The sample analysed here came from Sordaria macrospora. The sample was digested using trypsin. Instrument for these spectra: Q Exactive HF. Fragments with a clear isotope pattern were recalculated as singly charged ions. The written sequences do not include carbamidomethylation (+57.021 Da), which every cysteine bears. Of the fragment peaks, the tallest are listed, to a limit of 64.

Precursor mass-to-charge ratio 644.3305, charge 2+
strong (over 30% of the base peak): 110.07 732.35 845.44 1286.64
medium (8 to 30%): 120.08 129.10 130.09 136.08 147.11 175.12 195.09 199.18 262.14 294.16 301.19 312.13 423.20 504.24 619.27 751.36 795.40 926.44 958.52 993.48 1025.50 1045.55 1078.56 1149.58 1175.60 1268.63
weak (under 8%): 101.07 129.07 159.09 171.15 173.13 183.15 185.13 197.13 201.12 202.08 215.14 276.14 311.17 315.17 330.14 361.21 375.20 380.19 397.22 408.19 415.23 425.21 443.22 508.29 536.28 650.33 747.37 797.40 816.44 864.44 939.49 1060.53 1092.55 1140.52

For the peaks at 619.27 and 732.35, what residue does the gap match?
Taking the difference yields 113.08, in agreement with leucine or isoleucine (L/I), residue mass 113.08.

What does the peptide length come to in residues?
Its length is 12 residues.

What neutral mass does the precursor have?
Using (m/z − 1.00728) × 2, the mass is 1286.646 Da.

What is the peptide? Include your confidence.
GANSLILDEAER
Confidence: secure
Also possible: n/a

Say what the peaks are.
175.12 (y1) | 375.20 (y3) | 504.24 (y4) | 619.27 (y5) | 732.35 (y6) | 845.44 (y7) | 958.52 (y8) | 1045.55 (y9) | 129.07 (b2) | 330.14 (b4) | 443.22 (b5) | 312.13 (b4-H2O) | 425.21 (b5-H2O) | 101.07 (a2) | 415.23 (a5) | 315.17 (internal-NSL)

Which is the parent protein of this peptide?
T-complex protein 1 subunit delta (SMACR_00605, A0A8S8ZHD3), residues 385 to 396.

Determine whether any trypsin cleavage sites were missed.
Missed cleavages: none.

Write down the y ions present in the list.
y1, y3, y4, y5, y6, y7, y8 and y9.